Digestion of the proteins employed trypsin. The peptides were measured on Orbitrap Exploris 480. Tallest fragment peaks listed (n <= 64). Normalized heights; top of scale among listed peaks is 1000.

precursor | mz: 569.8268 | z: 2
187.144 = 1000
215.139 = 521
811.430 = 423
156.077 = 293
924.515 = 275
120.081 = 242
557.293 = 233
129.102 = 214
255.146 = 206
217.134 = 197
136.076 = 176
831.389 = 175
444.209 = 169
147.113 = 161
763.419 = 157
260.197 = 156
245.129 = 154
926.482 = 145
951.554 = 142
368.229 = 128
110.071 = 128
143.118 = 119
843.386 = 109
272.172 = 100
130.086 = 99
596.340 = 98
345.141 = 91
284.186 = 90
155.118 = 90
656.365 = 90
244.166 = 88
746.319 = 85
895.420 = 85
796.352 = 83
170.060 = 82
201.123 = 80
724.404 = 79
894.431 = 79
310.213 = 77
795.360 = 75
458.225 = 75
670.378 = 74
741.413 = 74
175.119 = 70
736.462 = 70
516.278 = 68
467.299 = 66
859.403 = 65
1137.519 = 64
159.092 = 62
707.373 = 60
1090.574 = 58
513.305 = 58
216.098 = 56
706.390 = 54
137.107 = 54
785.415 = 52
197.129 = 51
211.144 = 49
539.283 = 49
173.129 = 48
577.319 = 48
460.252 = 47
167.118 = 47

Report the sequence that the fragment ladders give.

The precursor's neutral mass is 1137.639 Da, given m/z 569.8268 and charge 2+.

Reading the y ions from the C-terminus, with water plus a proton (19.018) as the start:
y1 156.077: +137.059 = H
y2 255.146: +99.069 = V
y3 368.229: +113.083 = L/I
y4 467.299: +99.070 = V
y5 596.340: +129.041 = E
y6 724.404: +128.064 = Q
y7 811.430: +87.026 = S
y8 924.515: +113.085 = L/I
The gap from the last y ion to the whole peptide (MH+) is 214.13, which corresponds to a gap that fits L/I + T (order open)

What the steps support is <gap 214.13>LSQEVLVH; they leave the rest open. Each L may be isoleucine.

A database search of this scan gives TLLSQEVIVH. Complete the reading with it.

TL accounts for the 214.13 gap (calc. 214.132).
Its calculated mass is 1137.639 Da, and the precursor gives 1137.639.

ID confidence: almost certain
Ions assigned:
156.077,y1
255.146,y2
368.229,y3
467.299,y4
596.340,y5
724.404,y6
811.430,y7
924.515,y8
215.139,b2
706.390,y6-H2O
707.373,y6-NH3
197.129,b2-H2O
310.213,b3-H2O
187.144,a2
173.129,int(LS-CO)
201.123,int(LS)
216.098,int(SQ)
345.141,int(SQE)
444.209,int(SQEV)
458.225,int(LSQE)
110.071,imm. H